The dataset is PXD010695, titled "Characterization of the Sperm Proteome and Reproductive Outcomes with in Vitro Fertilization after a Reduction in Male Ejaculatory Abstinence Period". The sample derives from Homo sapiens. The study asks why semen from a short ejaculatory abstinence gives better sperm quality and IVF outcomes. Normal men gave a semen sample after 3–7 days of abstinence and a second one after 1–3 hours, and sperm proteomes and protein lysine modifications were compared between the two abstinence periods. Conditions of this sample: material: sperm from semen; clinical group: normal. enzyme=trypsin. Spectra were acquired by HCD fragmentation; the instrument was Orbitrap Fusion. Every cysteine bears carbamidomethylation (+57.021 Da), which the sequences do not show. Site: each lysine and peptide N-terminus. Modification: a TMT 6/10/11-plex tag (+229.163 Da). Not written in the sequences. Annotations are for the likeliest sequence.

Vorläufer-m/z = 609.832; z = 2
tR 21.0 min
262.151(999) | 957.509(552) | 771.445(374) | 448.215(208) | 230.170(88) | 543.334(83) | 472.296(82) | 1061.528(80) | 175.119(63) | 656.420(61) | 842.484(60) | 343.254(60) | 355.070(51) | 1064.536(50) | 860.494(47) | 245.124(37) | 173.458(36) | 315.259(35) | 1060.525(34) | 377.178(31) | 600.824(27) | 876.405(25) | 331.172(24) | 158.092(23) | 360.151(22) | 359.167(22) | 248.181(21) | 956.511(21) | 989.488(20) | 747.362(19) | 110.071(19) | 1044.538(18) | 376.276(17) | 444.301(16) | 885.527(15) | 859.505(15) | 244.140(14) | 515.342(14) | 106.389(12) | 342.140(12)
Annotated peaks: y1+ +R (175.119) | y2+ +S (262.151) | y3+ +N(deam) (377.178) | y4+ +A (448.215) | y7+ +ALD (747.362) | y8+ +E (876.405) | b1+ +L (343.254) | b2+ +E (472.296) | b3+ +A (543.334) | b4+ +L (656.420) | b5+ +D (771.445) | b6+ +A (842.484) | b7+ +N(deam) (957.509) | b8+ +S (1044.538) | y1-NH3+ (158.092) | y2-H2O+ (244.140) | y2-NH3+ (245.124) | y3-H2O+ (359.167) | y3-NH3+ (360.151) | a1+ (315.259) | a2+ (444.301) | a3+ (515.342) | precursor-H2O++ (600.824) | tag ion (230.170)
Proposed sequence: LEALDAN(deam)SR (0.99)
Modifications: deamidation on N7; Chemical formula: C48[13C]4H88N13[15N]O19; Monoisotopic mass: 1217.6455 Da; Matched intensity: 86%; From protein: Clathrin light chain A (CLTA, P09496); Protein's organism: Homo sapiens; Order not shown by the fragments: none